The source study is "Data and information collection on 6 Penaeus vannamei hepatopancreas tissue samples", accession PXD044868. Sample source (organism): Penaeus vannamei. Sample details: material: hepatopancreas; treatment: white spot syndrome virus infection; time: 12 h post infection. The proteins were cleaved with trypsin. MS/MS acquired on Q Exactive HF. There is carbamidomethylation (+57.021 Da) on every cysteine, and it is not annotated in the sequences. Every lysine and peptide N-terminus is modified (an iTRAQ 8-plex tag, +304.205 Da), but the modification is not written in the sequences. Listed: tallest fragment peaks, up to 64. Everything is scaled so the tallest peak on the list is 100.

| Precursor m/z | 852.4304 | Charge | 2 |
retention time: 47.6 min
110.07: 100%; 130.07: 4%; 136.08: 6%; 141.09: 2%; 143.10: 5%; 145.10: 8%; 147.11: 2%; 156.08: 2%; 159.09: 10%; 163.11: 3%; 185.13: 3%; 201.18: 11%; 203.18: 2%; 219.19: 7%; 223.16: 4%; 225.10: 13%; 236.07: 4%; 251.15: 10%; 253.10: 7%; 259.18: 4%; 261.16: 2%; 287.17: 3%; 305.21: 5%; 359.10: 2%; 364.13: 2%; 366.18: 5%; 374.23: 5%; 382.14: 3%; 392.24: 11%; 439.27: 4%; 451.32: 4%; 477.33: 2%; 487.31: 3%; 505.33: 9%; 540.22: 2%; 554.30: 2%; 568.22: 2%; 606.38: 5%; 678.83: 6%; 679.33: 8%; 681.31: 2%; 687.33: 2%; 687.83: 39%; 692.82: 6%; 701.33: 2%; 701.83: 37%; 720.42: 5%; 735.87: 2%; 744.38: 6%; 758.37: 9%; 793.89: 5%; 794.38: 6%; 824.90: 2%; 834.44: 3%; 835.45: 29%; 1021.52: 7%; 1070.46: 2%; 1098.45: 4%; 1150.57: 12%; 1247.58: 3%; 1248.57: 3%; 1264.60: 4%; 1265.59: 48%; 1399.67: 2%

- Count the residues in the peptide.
  12 amino acid residues.

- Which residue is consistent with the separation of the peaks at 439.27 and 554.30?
  The two peaks differ by 115.03; this matches aspartate (D), residue mass 115.03.

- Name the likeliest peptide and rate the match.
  {"SLTNDWEDHLAV": "99%"}

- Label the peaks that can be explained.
  110.07 [H immonium], 1265.59 [b_8+], 701.83 [b_9++], 835.45 [b_5+], 225.10 [internal DH-CO], 1150.57 [b_7+], 392.24 [b_1+], 251.15 [internal HL], 159.09 [W immonium], 505.33 [b_2+], 758.37 [b_10++], 253.10 [internal DH], 1021.52 [b_6+], 692.82 [b_9-H2O++], 720.42 [b_4+], 793.89 [b_11++], 366.18 [internal DHL], 606.38 [b_3+], 223.16 [internal HL-CO], 439.27 [y_4+], 185.13 [internal LA], 382.14 [internal EDH], 487.31 [b_2-H2O+], 1248.57 [b_8-NH3+], 1247.58 [b_8-H2O+], 568.22 [internal WEDH], 364.13 [internal EDH-H2O], 477.33 [a_2+], 554.30 [y_5+]

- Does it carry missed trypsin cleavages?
  No.

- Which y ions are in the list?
  y4 and y5.

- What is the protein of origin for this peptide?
  Heat shock protein 83 (C7M84_005288, A0A423TIC0), residues 354 to 365 (other genes whose proteins hold it: 2).